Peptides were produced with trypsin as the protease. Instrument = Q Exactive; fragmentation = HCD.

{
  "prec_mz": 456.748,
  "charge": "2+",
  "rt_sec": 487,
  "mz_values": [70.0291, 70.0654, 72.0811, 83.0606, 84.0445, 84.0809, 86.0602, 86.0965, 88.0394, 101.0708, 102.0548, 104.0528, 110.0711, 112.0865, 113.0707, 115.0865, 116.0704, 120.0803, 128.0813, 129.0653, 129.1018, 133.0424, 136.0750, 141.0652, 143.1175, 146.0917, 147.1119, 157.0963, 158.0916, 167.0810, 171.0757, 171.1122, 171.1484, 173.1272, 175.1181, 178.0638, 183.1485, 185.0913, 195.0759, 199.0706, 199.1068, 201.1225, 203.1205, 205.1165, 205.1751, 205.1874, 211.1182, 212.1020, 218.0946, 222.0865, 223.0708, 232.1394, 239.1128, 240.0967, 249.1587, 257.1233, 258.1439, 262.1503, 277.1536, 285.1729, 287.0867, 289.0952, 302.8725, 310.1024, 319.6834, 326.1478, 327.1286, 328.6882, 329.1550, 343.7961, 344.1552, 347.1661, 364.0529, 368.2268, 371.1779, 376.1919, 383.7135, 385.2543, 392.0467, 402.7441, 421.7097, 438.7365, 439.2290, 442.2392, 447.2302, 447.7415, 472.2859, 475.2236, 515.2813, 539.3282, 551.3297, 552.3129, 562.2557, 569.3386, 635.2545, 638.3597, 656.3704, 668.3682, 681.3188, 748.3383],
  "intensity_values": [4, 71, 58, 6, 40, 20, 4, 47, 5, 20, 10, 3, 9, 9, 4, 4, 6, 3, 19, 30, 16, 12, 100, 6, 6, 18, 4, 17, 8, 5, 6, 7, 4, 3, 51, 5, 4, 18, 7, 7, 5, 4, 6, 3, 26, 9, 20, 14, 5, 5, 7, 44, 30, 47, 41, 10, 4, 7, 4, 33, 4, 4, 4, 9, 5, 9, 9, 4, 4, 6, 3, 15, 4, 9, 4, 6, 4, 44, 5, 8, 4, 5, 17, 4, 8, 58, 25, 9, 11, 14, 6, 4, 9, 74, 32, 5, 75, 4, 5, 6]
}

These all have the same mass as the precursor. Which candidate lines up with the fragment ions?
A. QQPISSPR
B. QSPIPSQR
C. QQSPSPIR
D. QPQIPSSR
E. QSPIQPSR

It's C: QQSPSPIR. Matching the b and y ions to the spectrum gives 4 for A, 1 for B, 9 for C, 2 for D and 2 for E.

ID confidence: 99%
Fragment assignments:
70.0654  Imm-P
84.0445  Imm-Q-NH3
86.0965  Imm-L/I
101.0708  a1
112.0865  Imm-R-NH3
157.0963  int(SP-CO)
158.0916  y1-NH3
167.0810  int(SP-H2O)
175.1181  y1
185.0913  int(SP)
239.1128  b2-H2O
240.0967  b2-NH3
257.1233  b2
285.1729  y5^2
319.6834  y6-H2O^2
326.1478  b3-H2O
327.1286  b3-NH3
328.6882  y6^2
344.1552  b3
368.2268  y3-NH3
383.7135  y7-H2O^2
385.2543  y3
447.7415  p-H2O^2
472.2859  y4
551.3297  y5-H2O
552.3129  y5-NH3
569.3386  y5
638.3597  y6-H2O
656.3704  y6